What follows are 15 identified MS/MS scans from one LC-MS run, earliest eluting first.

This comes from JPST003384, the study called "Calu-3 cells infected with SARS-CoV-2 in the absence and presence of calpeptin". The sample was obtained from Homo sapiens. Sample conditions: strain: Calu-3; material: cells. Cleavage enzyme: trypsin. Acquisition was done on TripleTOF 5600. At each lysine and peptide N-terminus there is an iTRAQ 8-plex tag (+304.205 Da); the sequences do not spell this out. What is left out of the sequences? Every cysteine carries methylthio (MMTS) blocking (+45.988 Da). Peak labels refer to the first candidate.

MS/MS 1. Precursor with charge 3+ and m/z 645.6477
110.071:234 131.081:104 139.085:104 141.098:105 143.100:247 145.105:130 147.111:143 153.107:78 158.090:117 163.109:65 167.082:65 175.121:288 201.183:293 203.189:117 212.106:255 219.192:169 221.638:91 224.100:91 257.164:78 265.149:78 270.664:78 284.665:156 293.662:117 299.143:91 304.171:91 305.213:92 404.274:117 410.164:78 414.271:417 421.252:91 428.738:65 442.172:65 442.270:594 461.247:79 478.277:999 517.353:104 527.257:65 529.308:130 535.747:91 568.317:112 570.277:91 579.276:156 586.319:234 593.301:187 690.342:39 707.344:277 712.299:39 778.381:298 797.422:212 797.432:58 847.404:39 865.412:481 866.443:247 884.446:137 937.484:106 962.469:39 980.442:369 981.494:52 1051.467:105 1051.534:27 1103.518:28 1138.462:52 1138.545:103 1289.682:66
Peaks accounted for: 110.07 Imm-H, 158.09 y1-NH3, 175.12 y1, 221.64 b1(2+), 257.16 y2-NH3, 284.67 b3-H2O(2+), 293.66 b3(2+), 305.21 intact tag, 414.27 a1, 421.25 y3, 442.27 b1, 461.25 y4-NH3, 478.28 y4, 527.26 b8-NH3(2+), 529.31 b2, 568.32 b3-H2O, 570.28 b9-H2O(2+), 579.28 b9(2+), 586.32 b3, 593.30 y5, 707.34 y6, 778.38 y7, 797.42 b5, 847.40 y8-H2O, 865.41 y8, 866.44 b6-H2O, 884.45 b6, 937.48 b7-H2O, 980.44 y9, 1051.47 y10
Putative IDs:
1) HSGPNSADSANDGFVR: 0.99
Mass error: +1.4 ppm
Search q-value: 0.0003
Species: Homo sapiens
Neutral mass: 1933.921 Da
Order not fixed by the main ion series: P4-N5, F14-V15

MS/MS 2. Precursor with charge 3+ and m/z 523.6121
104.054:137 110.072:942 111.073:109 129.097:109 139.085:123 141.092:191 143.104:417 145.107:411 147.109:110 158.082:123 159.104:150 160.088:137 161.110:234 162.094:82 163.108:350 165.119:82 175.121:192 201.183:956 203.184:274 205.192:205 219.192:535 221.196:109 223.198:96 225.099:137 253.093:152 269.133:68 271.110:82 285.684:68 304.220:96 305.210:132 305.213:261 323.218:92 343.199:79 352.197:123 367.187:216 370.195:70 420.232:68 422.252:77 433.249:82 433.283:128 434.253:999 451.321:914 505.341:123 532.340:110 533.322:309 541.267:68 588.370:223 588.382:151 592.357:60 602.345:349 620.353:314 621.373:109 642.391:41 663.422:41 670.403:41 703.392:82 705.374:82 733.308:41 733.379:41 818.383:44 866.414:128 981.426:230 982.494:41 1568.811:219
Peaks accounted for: 104.05 Imm-M, 110.07 Imm-H, 305.21 intact tag, 343.20 y3-H2O(2+), 434.25 b1, 451.32 y1, 533.32 b2, 588.38 y2, 592.36 a3, 602.35 b3-H2O, 620.35 b3, 703.39 y3, 733.38 b4-H2O, 866.41 b5, 1568.81 prec
Putative IDs:
1) EVSMDDHK: 0.98
Mass error: +1.2 ppm
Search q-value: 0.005
Species: Homo sapiens
Neutral mass: 1567.814 Da
Order not fixed by the main ion series: M4-D5

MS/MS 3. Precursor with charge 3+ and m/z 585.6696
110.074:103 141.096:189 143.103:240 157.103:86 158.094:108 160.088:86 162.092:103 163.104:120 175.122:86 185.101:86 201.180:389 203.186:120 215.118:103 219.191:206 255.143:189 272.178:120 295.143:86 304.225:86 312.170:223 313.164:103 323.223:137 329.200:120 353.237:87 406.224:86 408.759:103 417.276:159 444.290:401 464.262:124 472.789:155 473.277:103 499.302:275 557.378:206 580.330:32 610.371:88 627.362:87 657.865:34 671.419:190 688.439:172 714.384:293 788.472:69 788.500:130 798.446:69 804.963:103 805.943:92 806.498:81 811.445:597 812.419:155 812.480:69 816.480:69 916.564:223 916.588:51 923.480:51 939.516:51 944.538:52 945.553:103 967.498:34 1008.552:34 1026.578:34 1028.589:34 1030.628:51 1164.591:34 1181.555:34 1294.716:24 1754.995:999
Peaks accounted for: 158.09 y1-NH3, 175.12 y1, 255.14 y2-NH3, 272.18 y2, 312.17 y3-NH3, 329.20 y3, 406.22 y8(2+), 408.76 b4(2+), 464.26 b5-NH3(2+), 472.79 b5(2+), 499.30 y5, 557.38 b2-NH3, 627.36 y6, 671.42 b3-NH3, 688.44 b3, 714.38 y7, 811.45 y8, 939.52 y9, 1164.59 y11-NH3, 1294.72 y12, 1755.00 prec
Putative IDs:
1) RLNQQPSQGLGPR: 0.99
Mass error: +0.9 ppm
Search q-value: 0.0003
Species: Homo sapiens
Neutral mass: 1753.987 Da
Order not fixed by the main ion series: L2-N3, G9-L10

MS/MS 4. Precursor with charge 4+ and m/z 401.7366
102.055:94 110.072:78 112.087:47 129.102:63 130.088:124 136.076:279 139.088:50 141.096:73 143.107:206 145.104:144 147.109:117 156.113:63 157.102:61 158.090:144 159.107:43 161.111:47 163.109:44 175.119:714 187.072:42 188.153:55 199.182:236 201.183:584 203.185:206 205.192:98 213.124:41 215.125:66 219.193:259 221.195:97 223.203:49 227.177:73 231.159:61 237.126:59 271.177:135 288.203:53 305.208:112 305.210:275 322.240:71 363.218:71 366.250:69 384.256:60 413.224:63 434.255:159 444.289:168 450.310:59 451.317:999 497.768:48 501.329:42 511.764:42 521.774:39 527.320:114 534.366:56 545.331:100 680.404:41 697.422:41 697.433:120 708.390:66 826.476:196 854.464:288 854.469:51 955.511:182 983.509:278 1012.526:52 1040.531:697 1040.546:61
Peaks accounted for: 102.06 Imm-E, 112.09 Imm-R-NH3, 136.08 Imm-Y, 231.16 b1(2+), 305.21 intact tag, 363.22 b3(2+), 451.32 y1, 511.76 b6-H2O(2+), 534.37 a2, 545.33 b2-NH3, 697.43 a3, 708.39 b3-NH3, 826.48 a4, 854.47 b4, 955.51 a5, 983.51 b5, 1040.53 b6
Putative IDs:
1) RTYEEGLK: 0.99
Mass error: -1.1 ppm
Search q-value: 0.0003
Species: Homo sapiens
Neutral mass: 1602.917 Da
Order not fixed by the main ion series: T2-Y3

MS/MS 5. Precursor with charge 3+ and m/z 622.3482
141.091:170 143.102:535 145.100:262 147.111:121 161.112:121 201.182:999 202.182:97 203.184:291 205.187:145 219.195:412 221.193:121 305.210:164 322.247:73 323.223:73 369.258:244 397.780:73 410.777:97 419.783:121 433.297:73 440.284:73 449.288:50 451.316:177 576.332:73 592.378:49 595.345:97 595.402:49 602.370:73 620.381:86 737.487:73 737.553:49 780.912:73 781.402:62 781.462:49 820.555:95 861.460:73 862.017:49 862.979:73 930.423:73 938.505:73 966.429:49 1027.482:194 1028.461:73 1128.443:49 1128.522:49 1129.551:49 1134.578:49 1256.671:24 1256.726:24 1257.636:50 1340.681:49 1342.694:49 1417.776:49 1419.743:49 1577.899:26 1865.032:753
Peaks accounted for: 305.21 intact tag, 369.26 b1(2+), 410.78 b2-H2O(2+), 419.78 b2(2+), 451.32 y1, 820.56 b2-H2O, 930.42 y6, 1027.48 y7, 1128.52 y8, 1865.03 prec
Putative IDs:
1) KTPCGEGSK: 0.90
Mass error: -4.7 ppm
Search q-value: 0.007
Species: Homo sapiens
Neutral mass: 1864.023 Da
Order not fixed by the main ion series: C4-S8

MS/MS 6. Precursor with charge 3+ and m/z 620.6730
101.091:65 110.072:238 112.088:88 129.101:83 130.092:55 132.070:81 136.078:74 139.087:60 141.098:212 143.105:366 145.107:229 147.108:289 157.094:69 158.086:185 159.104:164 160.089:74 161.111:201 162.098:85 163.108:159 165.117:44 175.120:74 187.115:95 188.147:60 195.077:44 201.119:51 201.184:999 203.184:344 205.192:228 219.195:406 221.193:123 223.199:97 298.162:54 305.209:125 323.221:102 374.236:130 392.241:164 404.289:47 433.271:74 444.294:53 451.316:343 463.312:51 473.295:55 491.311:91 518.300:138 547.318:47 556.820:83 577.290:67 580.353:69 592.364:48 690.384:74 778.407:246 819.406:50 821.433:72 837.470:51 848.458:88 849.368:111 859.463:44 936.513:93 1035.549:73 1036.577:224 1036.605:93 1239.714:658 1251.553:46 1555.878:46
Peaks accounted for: 112.09 Imm-R-NH3, 392.24 b1, 451.32 y1, 463.31 a2, 473.30 b2-H2O, 491.31 b2, 577.29 b7(2+), 592.36 a3
Putative IDs:
1) SVEDRFDQQK: 0.90
Mass error: -1.4 ppm
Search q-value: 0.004
Species: Homo sapiens
Neutral mass: 1858.997 Da
Order not fixed by the main ion series: E3-D7

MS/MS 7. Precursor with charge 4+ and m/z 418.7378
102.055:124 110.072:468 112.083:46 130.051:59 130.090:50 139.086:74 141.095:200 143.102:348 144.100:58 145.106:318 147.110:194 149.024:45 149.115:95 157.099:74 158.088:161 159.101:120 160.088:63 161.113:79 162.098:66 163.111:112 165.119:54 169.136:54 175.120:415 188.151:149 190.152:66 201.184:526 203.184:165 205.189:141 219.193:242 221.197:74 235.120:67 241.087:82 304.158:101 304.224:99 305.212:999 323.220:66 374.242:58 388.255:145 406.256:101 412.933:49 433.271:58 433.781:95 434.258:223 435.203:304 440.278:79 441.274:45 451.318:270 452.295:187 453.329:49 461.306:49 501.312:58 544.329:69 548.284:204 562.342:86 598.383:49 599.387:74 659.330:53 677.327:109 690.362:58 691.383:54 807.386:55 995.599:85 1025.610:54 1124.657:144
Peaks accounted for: 102.06 Imm-E, 175.12 y1, 304.16 y2, 305.21 intact tag, 406.26 a1, 433.78 b2(2+), 434.26 b1, 435.20 y3, 548.28 y4, 659.33 y5-H2O, 677.33 y5, 995.60 b3, 1124.66 b4
Putative IDs:
1) EKEELMER: 0.99
Mass error: +5.9 ppm
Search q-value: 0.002
Neutral mass: 1670.922 Da
Order not fixed by the main ion series: none

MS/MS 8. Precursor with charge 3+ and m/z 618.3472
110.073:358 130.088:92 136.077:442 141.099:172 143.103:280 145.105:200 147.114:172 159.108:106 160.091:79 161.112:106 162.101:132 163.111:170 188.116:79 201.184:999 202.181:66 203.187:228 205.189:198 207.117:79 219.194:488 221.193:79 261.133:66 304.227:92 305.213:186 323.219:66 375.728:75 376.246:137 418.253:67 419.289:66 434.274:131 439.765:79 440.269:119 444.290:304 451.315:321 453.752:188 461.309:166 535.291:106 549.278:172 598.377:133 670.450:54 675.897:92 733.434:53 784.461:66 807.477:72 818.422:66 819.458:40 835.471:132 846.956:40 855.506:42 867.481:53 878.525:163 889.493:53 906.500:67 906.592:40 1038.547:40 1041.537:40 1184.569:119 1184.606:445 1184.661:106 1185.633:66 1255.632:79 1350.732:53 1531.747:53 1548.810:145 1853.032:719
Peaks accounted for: 136.08 Imm-Y, 305.21 intact tag, 451.32 y1, 453.75 b6(2+), 461.31 b1, 535.29 b7(2+), 598.38 y2, 784.46 y4, 807.48 a5, 835.47 b5, 889.49 b6-NH3, 906.50 b6, 1184.61 b8, 1255.63 b9
Putative IDs:
1) RPGYGAYDAFK: 0.99
Mass error: +5.6 ppm
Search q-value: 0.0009
Species: Homo sapiens
Neutral mass: 1852.020 Da
Order not fixed by the main ion series: P2-G5

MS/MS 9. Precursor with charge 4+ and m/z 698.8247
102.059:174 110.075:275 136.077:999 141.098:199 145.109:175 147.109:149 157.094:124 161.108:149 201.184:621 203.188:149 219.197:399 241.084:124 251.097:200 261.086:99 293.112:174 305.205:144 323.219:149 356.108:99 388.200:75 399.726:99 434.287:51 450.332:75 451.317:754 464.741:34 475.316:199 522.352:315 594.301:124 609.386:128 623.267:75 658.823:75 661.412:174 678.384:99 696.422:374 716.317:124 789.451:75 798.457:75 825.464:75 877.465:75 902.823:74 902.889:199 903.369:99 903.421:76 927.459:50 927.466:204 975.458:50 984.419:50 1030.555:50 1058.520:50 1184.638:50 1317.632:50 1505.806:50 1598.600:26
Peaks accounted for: 136.08 Imm-Y, 293.11 int. YE, 399.73 b5(2+), 434.29 y1-NH3, 451.32 y1, 475.32 b2, 522.35 y2, 609.39 y3, 696.42 y4, 716.32 b10(2+), 798.46 b5, 825.46 y5, 902.89 b13(2+), 927.47 b6, 984.42 b14(2+), 1058.52 b7
Putative IDs:
1) GLGEHEMEEDEEDYESSAK: 0.99
Mass error: +3.8 ppm
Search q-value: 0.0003
Species: Homo sapiens
Neutral mass: 2791.270 Da
Order not fixed by the main ion series: G1-L2, G3-H5, E8-D10, E11-D13

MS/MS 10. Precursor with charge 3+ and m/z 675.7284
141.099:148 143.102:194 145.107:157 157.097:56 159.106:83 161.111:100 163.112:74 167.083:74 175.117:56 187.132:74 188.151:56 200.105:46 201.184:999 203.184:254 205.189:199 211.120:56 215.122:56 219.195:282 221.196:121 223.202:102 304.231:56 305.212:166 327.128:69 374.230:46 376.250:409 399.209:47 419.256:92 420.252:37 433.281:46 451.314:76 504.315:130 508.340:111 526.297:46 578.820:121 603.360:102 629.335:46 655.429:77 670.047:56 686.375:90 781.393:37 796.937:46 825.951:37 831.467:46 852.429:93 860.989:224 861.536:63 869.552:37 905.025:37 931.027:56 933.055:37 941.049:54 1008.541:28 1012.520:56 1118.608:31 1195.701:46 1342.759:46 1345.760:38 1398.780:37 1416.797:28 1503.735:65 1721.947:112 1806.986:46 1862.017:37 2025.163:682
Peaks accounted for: 305.21 intact tag, 376.25 b1, 451.31 y1, 504.32 b2, 508.34 y2, 578.82 b9(2+), 629.34 b10(2+), 670.05 prec-NH3(3+), 869.55 y5, 2025.16 prec
Putative IDs:
1) AQVARPGGDTIFGK: 0.90
Mass error: +0.3 ppm
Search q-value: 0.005
Species: Homo sapiens
Neutral mass: 2024.163 Da
Order not fixed by the main ion series: V3-D9, I11-F12

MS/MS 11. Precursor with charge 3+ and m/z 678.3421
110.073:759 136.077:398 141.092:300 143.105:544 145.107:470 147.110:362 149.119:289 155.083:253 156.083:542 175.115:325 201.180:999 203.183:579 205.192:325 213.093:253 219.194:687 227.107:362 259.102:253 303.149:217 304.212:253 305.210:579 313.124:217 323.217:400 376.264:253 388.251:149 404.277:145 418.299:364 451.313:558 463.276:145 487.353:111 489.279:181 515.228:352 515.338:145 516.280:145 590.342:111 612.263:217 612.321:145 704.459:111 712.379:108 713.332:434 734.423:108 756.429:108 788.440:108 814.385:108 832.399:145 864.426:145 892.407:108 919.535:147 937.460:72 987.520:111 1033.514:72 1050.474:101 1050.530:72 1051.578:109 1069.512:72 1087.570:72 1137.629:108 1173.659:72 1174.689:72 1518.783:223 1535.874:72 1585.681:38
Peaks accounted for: 110.07 Imm-H, 303.15 y2, 463.28 b2, 515.23 y4, 713.33 b4, 814.39 y11(2+), 1518.78 b8
Putative IDs:
1) TGCTFPEKPDFH: 0.90
Mass error: +1.8 ppm
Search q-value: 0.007
Species: Homo sapiens
Neutral mass: 2032.004 Da
Order not fixed by the main ion series: C3-T4, F5-K8, P9-D10, F11-H12

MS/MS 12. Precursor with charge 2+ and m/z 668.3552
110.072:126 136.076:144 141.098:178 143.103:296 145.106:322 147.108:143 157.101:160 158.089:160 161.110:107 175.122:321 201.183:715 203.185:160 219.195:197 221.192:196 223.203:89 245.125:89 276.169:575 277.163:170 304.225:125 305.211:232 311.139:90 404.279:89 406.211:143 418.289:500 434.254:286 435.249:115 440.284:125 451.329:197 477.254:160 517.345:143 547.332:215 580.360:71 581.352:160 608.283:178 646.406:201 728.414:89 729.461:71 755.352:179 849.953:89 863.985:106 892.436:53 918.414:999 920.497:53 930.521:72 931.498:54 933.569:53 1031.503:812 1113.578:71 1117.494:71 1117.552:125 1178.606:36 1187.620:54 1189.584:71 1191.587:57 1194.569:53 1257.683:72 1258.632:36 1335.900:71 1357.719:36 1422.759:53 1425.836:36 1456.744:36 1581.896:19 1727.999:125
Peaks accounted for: 136.08 Imm-Y, 175.12 y1, 245.13 y2-NH3, 305.21 intact tag, 406.21 y4, 418.29 b1, 581.35 b2, 608.28 y6, 728.41 b3, 755.35 y7, 918.41 y8, 930.52 b5
Putative IDs:
1) IYFMAGSSR: 0.99
Mass error: -0.1 ppm
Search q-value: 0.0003
Species: Homo sapiens
Neutral mass: 1334.696 Da
Order not fixed by the main ion series: M4-A5, G6-S8

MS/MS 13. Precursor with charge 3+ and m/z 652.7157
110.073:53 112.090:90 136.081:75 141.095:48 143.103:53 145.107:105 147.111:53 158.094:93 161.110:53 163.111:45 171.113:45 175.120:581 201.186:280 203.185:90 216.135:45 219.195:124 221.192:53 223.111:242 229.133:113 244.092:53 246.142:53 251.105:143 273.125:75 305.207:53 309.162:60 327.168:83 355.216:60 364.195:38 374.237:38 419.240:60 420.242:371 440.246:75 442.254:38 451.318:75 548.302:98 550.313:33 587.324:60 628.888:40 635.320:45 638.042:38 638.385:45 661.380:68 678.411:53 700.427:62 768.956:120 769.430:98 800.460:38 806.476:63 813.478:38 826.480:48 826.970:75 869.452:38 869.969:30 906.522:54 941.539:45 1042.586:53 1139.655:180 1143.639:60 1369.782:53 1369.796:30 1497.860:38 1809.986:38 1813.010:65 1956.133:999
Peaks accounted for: 158.09 y1-NH3, 175.12 y1, 229.13 y2-NH3, 327.17 int. PTQ, 420.24 b1, 440.25 int. PTQL, 548.30 b2, 587.32 y5, 661.38 b3, 768.96 y13(2+), 800.46 b4-NH3, 813.48 y7, 941.54 y8, 1042.59 y9, 1139.66 y10, 1143.64 b7, 1369.80 b9, 1497.86 b10, 1956.13 prec
Putative IDs:
1) DQLRPTQLLQNVAR: 0.99
Mass error: +1.7 ppm
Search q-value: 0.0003
Species: Homo sapiens
Neutral mass: 1955.125 Da
Order not fixed by the main ion series: N11-A13

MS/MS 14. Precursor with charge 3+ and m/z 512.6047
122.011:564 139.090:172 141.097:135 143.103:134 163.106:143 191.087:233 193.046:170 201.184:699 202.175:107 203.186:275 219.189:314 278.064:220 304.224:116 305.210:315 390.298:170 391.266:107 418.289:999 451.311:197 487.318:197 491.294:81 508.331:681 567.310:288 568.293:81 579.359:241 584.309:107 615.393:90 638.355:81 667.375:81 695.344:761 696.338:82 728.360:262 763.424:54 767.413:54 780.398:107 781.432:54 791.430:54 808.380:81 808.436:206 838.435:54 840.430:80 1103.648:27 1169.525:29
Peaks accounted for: 305.21 intact tag, 390.30 a1, 418.29 b1, 451.31 y1, 508.33 y2, 579.36 y3, 695.34 b3, 728.36 y4, 808.44 b4
Putative IDs:
1) LCQLCAGK: 0.99
Mass error: -2.0 ppm
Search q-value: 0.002
Species: Bos taurus
Neutral mass: 1534.792 Da
Order not fixed by the main ion series: C2-Q3

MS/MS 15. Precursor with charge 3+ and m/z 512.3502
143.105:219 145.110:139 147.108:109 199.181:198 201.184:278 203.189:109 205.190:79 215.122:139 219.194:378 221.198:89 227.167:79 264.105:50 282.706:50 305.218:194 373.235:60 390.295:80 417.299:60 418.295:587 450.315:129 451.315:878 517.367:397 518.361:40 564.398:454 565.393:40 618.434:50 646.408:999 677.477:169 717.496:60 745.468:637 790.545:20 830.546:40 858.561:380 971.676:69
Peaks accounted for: 282.71 y2(2+), 390.30 a1, 418.30 b1, 451.32 y1, 517.37 b2, 564.40 y2, 646.41 b3, 677.48 y3, 745.47 b4, 858.56 b5
Putative IDs:
1) IVEVLLIK: 0.99
Mass error: -2.1 ppm
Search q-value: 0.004
Species: Homo sapiens
Neutral mass: 1534.029 Da
Order not fixed by the main ion series: none